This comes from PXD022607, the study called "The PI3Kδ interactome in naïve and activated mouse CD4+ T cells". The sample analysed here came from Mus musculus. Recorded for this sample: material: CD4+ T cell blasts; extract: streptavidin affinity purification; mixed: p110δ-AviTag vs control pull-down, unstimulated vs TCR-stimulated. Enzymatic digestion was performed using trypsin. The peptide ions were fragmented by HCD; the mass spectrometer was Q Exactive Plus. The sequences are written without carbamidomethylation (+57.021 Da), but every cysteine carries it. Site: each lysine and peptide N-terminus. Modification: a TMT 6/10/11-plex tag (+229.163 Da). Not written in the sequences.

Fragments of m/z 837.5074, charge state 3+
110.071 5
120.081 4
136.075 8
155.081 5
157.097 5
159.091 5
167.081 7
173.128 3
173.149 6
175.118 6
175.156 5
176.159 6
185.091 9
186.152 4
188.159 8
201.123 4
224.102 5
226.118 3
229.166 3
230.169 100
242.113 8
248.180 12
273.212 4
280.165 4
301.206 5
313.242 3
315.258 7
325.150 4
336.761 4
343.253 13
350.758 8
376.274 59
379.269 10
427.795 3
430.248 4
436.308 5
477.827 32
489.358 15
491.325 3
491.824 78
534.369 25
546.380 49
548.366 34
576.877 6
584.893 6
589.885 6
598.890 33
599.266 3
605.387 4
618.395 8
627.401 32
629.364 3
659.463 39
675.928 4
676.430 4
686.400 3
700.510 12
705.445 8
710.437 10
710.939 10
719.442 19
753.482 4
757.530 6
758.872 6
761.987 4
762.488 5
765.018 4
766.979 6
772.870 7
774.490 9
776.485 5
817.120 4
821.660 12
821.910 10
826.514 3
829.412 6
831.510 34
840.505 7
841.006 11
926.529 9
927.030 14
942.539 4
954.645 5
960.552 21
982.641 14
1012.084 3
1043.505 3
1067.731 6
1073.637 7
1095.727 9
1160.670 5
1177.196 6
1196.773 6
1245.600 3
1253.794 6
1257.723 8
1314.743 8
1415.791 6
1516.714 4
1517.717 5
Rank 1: LKGPQITGPSLEGDLGLK (almost certain, 99%)
Mods: only the fixed ones | Chemical formula: C105[13C]12H199N24[15N]3O32 | Theoretical neutral mass: 2509.5088 Da | Precursor mass error: -3.4 ppm | Backbone bonds with an ion: 17 of 17 | Source protein: AHNAK nucleoprotein (Ahnak, E9Q616) | Observed mass: 2509.500 Da | Residues the ladder does not order: none
Peak identities: internal-GP = 155.081, internal-PS-CO = 157.097, internal-PS-H2O = 167.081, internal-SL-CO = 173.128, internal-PS = 185.091, internal-SL = 201.123, internal-GPS-H2O = 224.102, internal-PQ = 226.118, cleaved tag = 230.169, internal-GPS = 242.113, a1 = 315.258, b1 = 343.253, b2++ = 350.758, y1 = 376.274, b3++ = 379.269, b4++ = 427.795, y2 = 489.358, b5++ = 491.824, y3 = 546.380, b6++ = 548.366, b7-H2O++ = 589.885, b7++ = 598.890, internal-PSLEGD = 599.266, b8-H2O++ = 618.395, b8++ = 627.401, y10++ = 629.364, y4 = 659.463, b9++ = 675.928, b9++ M+1 = 676.430, b2 = 700.510, b10-H2O++ = 710.437, b10-H2O++ M+1 = 710.939, b10++ = 719.442, b3 = 757.530, b11-H2O++ = 766.979, y5 = 774.490, y6 = 831.510, b12++ = 840.505, b12++ M+1 = 841.006, b14++ = 926.529, b14++ M+1 = 927.030, y7-H2O = 942.539, a5 = 954.645, y7 = 960.552, b5 = 982.641, a6 = 1067.731, y8 = 1073.637, b6 = 1095.727, y9 = 1160.670, b7 = 1196.773, b8 = 1253.794, y10 = 1257.723, y11 = 1314.743, y12 = 1415.791